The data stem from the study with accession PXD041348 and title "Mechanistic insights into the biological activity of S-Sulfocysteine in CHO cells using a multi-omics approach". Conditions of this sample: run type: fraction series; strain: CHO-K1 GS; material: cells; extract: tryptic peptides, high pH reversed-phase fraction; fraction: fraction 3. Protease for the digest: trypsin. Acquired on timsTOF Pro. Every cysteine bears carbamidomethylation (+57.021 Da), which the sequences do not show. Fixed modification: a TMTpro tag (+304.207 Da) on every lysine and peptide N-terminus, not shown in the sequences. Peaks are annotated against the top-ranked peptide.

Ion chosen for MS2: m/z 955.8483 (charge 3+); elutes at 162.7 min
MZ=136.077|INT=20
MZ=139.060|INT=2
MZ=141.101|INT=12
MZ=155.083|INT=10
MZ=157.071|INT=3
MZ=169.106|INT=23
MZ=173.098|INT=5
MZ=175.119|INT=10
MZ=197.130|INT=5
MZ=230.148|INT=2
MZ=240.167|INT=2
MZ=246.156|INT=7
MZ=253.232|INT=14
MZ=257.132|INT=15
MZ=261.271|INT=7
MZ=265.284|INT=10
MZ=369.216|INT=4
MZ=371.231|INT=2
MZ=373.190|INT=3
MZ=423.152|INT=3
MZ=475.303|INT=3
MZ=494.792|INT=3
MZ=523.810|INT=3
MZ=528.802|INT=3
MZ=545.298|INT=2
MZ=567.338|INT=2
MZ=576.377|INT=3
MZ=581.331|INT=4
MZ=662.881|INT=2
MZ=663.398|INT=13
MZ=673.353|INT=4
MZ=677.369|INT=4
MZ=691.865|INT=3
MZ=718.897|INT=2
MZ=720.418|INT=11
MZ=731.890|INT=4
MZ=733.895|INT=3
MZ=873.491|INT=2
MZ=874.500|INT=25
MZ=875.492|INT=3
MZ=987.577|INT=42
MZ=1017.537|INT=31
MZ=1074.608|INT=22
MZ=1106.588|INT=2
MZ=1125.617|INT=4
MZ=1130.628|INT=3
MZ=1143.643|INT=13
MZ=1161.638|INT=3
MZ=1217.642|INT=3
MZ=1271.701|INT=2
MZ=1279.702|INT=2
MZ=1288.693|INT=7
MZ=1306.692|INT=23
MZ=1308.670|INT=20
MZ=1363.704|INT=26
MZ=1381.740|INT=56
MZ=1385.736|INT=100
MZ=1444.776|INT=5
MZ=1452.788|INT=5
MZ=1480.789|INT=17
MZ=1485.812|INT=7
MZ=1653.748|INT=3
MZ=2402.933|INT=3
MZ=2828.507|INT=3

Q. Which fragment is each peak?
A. y1 = 175.119 | y2 = 246.156 | y5 = 545.298 | y9 = 1017.537 | y10 = 1130.628 | y11 = 1217.642 | y12 = 1288.693 | y13 = 1385.736 | b3 = 576.377 | b4 = 663.398 | b5 = 720.418 | b7 = 874.500 | b8 = 987.577 | b9 = 1074.608 | b10 = 1161.638 | b12 = 1381.740 | b13 = 1480.789 | y14-H2O 2+ = 733.895 | b10-H2O = 1143.643 | b11-H2O = 1306.692 | b12-H2O = 1363.704 | internal-GP = 155.083 | internal-VP = 197.130 | immonium Y = 136.077

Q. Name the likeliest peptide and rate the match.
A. {"VTASGPGLSSYGVPASLPVEFAIDAR": "99%"}

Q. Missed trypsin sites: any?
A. Count: 0.

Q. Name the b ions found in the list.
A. b3, b4, b5, b7, b8, b9, b10, b12 and b13.

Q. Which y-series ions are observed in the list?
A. y1, y2, y5, y9, y10, y11, y12 and y13.